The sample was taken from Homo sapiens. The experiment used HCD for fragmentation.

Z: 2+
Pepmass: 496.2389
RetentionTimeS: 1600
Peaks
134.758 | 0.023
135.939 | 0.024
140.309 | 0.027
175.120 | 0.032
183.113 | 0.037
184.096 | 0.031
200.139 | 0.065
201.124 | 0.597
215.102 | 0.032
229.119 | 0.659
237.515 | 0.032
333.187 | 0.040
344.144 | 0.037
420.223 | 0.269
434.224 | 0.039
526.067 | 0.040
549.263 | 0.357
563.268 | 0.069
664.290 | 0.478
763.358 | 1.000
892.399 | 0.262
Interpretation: VEVDESGTR (confidence 0.99)
Share of listed intensity explained: 91%; Bond coverage: 7 of 8; Source protein: Plasma serine protease inhibitor (SERPINA5, P05154); Protein positions: 353-361; Measured neutral mass: 990.463 Da; Order not fixed by the main ion series: G7-T8
Annotation: 763.358: y7, 229.119: b2, 201.124: a2, 664.290: y6, 549.263: y5, 420.223: y4, 892.399: y8, 333.187: y3, 344.144: EVD internal, 215.102: VD internal, 175.120: y1